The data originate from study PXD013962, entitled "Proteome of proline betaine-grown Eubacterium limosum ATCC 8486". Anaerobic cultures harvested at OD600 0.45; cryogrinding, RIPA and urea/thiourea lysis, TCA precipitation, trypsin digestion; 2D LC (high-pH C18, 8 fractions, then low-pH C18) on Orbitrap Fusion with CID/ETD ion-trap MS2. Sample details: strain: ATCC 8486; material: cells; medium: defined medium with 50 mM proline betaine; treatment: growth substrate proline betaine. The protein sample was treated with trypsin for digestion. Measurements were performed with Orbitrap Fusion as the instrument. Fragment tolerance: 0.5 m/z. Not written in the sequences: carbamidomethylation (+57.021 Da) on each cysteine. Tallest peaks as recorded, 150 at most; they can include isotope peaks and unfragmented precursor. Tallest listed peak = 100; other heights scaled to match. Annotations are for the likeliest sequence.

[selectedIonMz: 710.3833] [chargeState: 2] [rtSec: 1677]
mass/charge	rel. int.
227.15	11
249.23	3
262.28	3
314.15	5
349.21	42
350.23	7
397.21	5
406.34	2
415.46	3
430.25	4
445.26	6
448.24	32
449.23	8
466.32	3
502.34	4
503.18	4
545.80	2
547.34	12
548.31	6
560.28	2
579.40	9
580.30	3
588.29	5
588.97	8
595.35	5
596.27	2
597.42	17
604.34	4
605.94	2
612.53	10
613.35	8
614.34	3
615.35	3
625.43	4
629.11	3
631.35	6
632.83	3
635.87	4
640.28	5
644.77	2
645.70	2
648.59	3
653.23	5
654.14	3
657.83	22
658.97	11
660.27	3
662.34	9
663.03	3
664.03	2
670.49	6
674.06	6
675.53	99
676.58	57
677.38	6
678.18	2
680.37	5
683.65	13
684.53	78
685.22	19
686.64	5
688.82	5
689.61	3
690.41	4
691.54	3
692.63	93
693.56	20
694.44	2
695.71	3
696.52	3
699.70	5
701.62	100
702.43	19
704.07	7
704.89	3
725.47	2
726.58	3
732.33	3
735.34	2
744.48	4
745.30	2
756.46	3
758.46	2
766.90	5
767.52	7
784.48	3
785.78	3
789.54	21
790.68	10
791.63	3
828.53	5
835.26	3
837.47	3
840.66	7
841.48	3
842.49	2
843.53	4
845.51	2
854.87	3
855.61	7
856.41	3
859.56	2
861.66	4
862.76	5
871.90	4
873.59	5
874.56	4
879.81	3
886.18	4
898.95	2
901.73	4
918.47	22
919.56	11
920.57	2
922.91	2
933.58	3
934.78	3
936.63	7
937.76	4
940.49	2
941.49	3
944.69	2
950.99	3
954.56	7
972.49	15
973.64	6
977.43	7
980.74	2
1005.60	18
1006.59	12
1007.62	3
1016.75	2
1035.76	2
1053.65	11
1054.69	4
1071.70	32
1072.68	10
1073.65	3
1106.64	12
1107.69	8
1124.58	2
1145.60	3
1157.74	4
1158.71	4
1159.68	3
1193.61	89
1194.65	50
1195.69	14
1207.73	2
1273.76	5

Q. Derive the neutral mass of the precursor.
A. The value is 1418.752 Da, the product of (m/z − 1.00728) and 2.

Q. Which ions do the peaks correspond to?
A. 349.21 (y3 +SDK), 448.24 (y4 +V), 547.34 (y5 +V), 789.54 (y7 +LE), 918.47 (y8 +E), 1005.60 (y9 +S), 1106.64 (y10 +T), 1193.61 (y11 +S), 597.42 (y11^2+), 227.15 (b2 +LL), 314.15 (b3 +S), 502.34 (b5 +TS), 631.35 (b6 +E), 744.48 (b7 +L), 873.59 (b8 +E), 972.49 (b9 +V), 1071.70 (b10 +V), 1273.76 (b12 +SD), 430.25 (y4-18), 954.56 (b9-18), 1053.65 (b10-18), 701.62 (prec-18^2+), 350.23 (y3 isotope), 449.23 (y4 isotope), 745.30 (b7 isotope), 790.68 (y7 isotope), 919.56 (y8 isotope), 973.64 (b9 isotope), 1006.59 (y9 isotope), 1054.69 (b10-18 isotope), 1072.68 (b10 isotope), 1107.69 (y10 isotope), 1194.65 (y11 isotope)

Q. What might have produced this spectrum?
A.
1) LLSTSELEVVSDK - confident

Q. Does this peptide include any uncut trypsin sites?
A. No site was missed.